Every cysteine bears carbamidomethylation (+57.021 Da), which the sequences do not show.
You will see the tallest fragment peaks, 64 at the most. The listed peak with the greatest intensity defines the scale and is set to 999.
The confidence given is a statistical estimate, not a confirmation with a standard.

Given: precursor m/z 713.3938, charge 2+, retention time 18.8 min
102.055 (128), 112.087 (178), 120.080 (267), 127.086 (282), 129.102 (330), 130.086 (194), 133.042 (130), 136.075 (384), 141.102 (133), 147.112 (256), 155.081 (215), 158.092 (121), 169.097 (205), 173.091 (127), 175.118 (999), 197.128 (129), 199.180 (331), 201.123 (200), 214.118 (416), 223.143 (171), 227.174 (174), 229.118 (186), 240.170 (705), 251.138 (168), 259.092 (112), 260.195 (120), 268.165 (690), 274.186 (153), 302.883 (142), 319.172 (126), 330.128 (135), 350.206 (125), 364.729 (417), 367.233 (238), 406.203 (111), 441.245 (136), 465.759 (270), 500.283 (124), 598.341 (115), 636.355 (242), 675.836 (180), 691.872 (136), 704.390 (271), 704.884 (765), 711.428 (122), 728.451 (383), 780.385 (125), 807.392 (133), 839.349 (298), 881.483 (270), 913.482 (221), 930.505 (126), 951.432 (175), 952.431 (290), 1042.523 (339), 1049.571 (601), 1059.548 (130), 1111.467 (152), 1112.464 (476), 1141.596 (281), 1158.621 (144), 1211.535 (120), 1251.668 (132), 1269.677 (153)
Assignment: (+26.02)-QLVESDINGLRR - 0.45; or (+26.02)-QLVESDLNGLRR - 0.45
Precursor neutral mass: 1424.773 Da
Fragment matches for the first candidate:
175.118  y1
728.451  y6
364.729  y6(2+)
930.505  y8
465.759  y8(2+)
1059.548  y9
1158.621  y10
636.355  y11(2+)
155.081  b1
268.165  b2
367.233  b3
1251.668  b11
158.092  y1-NH3
598.341  y5-NH3
711.428  y6-NH3
913.482  y8-NH3
1042.523  y9-NH3
1141.596  y10-NH3
251.138  b2-NH3
350.206  b3-NH3
127.086  a1
240.170  a2
704.390  prec-H2O(2+)
704.884  prec-NH3(2+)
201.123  int VE-CO
229.118  int VE
102.055  immonium E
112.087  immonium R-NH3

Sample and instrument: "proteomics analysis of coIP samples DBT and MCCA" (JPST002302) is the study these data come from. Material from Mus musculus was analysed. Recorded for this sample: genotype: wild type; treatment: anti-MCCA antibody pull-down. The digesting enzyme was trypsin. How were the spectra acquired? On Q Exactive, using HCD.